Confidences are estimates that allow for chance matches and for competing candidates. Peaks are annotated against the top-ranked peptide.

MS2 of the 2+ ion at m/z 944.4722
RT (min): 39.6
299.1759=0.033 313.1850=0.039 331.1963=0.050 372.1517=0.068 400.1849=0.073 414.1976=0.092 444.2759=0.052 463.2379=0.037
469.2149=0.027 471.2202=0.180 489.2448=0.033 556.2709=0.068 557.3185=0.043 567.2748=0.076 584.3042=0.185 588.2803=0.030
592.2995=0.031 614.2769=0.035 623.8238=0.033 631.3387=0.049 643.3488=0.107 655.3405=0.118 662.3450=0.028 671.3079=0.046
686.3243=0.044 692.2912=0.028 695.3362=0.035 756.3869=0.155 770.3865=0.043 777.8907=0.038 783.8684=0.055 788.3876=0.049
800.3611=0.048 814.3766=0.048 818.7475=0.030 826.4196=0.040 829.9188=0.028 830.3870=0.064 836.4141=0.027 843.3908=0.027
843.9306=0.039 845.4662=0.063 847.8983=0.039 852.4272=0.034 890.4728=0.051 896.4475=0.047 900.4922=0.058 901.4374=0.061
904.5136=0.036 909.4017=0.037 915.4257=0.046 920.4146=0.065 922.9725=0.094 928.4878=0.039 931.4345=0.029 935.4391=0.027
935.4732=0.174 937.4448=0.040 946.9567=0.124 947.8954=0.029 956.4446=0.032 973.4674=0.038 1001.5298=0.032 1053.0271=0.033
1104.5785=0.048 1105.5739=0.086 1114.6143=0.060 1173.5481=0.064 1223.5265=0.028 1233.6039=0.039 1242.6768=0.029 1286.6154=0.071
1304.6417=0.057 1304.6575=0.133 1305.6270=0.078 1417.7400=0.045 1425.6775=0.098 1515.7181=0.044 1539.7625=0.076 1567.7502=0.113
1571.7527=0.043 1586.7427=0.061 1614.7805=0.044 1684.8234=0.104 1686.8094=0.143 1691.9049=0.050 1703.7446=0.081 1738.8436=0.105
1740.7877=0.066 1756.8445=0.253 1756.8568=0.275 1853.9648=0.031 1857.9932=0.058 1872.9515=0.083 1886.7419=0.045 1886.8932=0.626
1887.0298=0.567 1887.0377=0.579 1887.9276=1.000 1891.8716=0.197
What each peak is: {"y(3)+": 331.1963, "y(4)+": 444.2759, "y(8)+": 845.4662, "y(10)+": 1104.5785, "y(11)+": 1233.6039, "y(12)+": 1304.6575, "y(13)+": 1417.7400, "b(4)+": 400.1849, "b(5)+": 471.2202, "b(6)+": 584.3042, "b(7)+": 655.3405, "b(9)+": 915.4257, "b(12)+": 1286.6154, "b(17)+": 1756.8568, "y(3)-H2O+": 313.1850, "y(15)-NH3+": 1586.7427, "b(6)-NH3+": 567.2748, "b(15)-H2O+": 1539.7625, "b(15)-H2O++": 770.3865, "b(17)-H2O+": 1738.8436, "parent-H2O++": 935.4732, "int NDAI": 414.1976}
Rank 1: AVNDAIAEMQKDGTLQAL (99%)
Formula: C79H134N22O29S
Error: -5.8 ppm
Cleavages seen: 11 of 17
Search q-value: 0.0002
Precursor neutral mass: 1886.930 Da
Specificity: one end was not made by the enzyme
Order taken from the database: A1-D4, K11-D12, G13-T14, Q16-A17

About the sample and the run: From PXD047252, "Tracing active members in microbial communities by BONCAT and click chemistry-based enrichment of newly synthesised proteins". Species in the dataset: Saccharomyces cerevisiae and Escherichia coli str. K-12 substr. W3110. Conditions of this sample: extract: newly synthesised protein eluate (amino acid-blocked streptavidin beads). Proteolysis: trypsin. Measured on Bruker Daltonics timsTOF series.